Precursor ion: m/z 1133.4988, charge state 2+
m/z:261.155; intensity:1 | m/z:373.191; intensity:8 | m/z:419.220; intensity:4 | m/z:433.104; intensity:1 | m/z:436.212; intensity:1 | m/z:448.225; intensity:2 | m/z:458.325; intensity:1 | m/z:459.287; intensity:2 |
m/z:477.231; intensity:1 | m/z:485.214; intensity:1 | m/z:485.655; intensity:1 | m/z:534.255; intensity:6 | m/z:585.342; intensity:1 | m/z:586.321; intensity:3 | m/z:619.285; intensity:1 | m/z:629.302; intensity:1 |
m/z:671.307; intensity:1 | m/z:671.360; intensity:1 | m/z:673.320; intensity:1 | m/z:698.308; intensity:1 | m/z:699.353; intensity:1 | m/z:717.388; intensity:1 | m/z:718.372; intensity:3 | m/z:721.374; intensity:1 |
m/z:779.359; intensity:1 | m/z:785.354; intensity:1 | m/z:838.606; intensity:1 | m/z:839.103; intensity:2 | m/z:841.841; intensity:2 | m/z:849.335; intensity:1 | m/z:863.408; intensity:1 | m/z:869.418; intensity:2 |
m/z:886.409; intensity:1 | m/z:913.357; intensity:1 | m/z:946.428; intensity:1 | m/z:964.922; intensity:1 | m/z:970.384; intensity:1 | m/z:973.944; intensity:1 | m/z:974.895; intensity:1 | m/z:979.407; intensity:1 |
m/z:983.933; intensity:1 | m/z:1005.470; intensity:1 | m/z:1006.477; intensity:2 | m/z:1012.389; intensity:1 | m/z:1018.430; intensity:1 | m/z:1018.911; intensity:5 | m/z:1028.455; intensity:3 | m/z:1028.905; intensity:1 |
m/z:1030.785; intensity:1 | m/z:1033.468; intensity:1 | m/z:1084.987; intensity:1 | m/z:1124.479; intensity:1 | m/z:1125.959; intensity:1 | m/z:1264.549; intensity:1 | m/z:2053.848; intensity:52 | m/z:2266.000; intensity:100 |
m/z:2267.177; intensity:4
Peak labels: 261.155 y3, 419.220 y5, 534.255 y6, 671.307 y7, 785.354 y8, 886.409 y9, 1033.468 y10, 2053.848 y19, 585.342 b5, 970.384 y18-NH3(2+), 1018.430 y19-H2O(2+), 1018.911 y19-NH3(2+), 699.353 b6-NH3, 1124.479 precursor-H2O(2+), 2266.000 precursor
Top hit: VIPQFMC[+57.0215]QGGDFTNHN[+0.9840]GTGGK, 90%
Calculated monoisotopic mass: 2264.9943 Da
Cleavages seen: 9 of 20

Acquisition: Recorded for this sample: extract: PBS wash with protease inhibitors. The digestion used trypsin. Measurements were performed with timsTOF Pro as the instrument.